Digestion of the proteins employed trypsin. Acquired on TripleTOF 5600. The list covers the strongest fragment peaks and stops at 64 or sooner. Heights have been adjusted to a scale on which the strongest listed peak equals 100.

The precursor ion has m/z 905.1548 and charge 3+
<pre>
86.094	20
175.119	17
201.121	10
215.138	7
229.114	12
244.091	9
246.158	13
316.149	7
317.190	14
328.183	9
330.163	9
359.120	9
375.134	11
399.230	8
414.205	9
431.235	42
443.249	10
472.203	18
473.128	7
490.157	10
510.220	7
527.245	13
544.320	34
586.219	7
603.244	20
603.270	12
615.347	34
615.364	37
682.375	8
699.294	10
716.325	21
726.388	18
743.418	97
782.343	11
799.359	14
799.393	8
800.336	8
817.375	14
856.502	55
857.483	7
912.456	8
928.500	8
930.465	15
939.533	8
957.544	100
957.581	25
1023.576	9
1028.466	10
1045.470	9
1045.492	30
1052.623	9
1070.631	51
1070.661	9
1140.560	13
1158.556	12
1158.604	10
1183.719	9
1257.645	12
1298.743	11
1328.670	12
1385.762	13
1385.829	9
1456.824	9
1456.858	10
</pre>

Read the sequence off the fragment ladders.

Given a precursor m/z of 905.1548 and a charge of 3+, the neutral mass equals 2712.443 Da.

The y series goes from the C-terminus, and its starting value is water plus a proton (19.018):
y1 175.119: +156.101 = R
y2 246.158: +71.039 = A
y3 317.190: +71.032 = A
y4 431.235: +114.045 = N
y5 544.320: +113.085 = L/I
y6 615.364: +71.044 = A
y7 743.418: +128.054 = Q
y8 856.502: +113.084 = L/I
y9 957.544: +101.042 = T
y10 1070.631: +113.087 = L/I
y11 1183.719: +113.088 = L/I
y12 1298.743: +115.024 = D
y13 1385.762: +87.019 = S
From the final y ion to the full peptide (MH+): 1327.69 = a gap, left open

We read the b series from the N-terminus, starting from a proton (1.007):
b2 229.114: +228.107 = tentatively D + L/I, or E + V, or M + P, order unknown
b4 472.203: +243.089 = tentatively D + Q, or E + N, or G + W, order unknown
b5 603.244: +131.041 = M
b6 716.325: +113.081 = L/I
b7 817.375: +101.050 = T
b8 930.465: +113.090 = L/I
b9 1045.492: +115.027 = D
b11 1257.645: +212.153 = tentatively L/I + V, order unknown
b12 1328.670: +71.025 = A

The steps fix (228.107 Da)(243.089 Da)MLTLD(212.153 Da)ASDLLTLQALNAAR, where a mass stands for residues that they leave open. Any L could be I.

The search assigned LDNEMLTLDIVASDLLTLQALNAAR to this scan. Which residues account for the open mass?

Gap 228.107 -> LD (228.111)
Gap 243.089 -> NE (243.086)
Gap 212.153 -> IV (212.152)
Its calculated mass is 2712.437 Da, and the precursor gives 2712.443.

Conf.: almost certain, 99%
What each peak is: [(957.544, "y(9)"), (743.418, "y(7)"), (856.502, "y(8)"), (1070.631, "y(10)"), (431.235, "y(4)"), (615.364, "y(6)"), (544.320, "y(5)"), (1045.492, "b(9)"), (716.325, "b(6)"), (603.244, "b(5)"), (86.094, "L/I immonium"), (472.203, "b(4)"), (726.388, "y(7)-17"), (175.119, "y(1)"), (930.465, "b(8)"), (317.190, "y(3)"), (799.359, "b(7)-18"), (817.375, "b(7)"), (246.158, "y(2)"), (1385.762, "y(13)"), (1140.560, "b(10)-18"), (229.114, "b(2)"), (1257.645, "b(11)"), (1328.670, "b(12)"), (1158.556, "b(10)"), (375.134, "internal-NEM"), (1298.743, "y(12)"), (490.157, "internal-DNEM"), (443.249, "internal-LTLD"), (201.121, "a(2)"), (699.294, "b(6)-17"), (1028.466, "b(9)-17"), (1456.824, "y(14)"), (414.205, "y(4)-17"), (1052.623, "y(10)-18"), (244.091, "internal-NE"), (1183.719, "y(11)"), (330.163, "internal-TLD"), (359.120, "internal-DNE"), (800.336, "b(7)-17"), (939.533, "y(9)-18"), (912.456, "b(8)-18"), (316.149, "internal-SDL"), (586.219, "b(5)-17"), (215.138, "internal-LT")]